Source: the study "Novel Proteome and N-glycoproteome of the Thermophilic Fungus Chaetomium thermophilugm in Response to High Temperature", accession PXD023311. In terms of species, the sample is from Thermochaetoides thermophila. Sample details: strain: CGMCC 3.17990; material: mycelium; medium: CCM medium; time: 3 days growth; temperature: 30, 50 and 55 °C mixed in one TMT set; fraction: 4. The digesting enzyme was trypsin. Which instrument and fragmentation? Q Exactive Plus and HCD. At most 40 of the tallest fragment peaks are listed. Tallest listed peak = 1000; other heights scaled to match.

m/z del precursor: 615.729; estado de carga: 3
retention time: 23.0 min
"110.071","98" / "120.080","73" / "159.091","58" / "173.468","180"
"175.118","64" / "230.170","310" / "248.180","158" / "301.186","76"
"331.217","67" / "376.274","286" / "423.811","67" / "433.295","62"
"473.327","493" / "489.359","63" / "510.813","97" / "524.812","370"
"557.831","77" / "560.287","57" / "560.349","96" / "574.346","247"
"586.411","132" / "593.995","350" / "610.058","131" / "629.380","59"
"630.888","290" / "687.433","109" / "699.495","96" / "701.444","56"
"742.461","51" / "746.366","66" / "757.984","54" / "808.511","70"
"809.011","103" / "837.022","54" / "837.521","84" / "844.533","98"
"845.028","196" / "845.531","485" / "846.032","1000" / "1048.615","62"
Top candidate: (+229.16)-TINALQELK(+229.16)K(+229.16) - 90%
Chemical formula: C75[13C]12H152N17[15N]3O22 | Theoretical neutral mass: 1844.1704 Da | Intensity explained: 17% | Cleavages seen: 6 of 9 | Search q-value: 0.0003 | Protein match: Carboxymuconolactone decarboxylase-like domain-containing protein (CTHT_0068010, G0SGY5) | Residues: 91-100 | Neutral mass: 1844.165 Da | Order not fixed by the main ion series: N3-A4, Q6-E7, L8-K9
Identified fragments: 230.17 whole tag; 331.22 b1; 376.27 y1; 423.81 y3^2; 610.06 precursor-NH3^3; 629.38 b4; 701.44 y8^2; 742.46 b5; 757.98 y9^2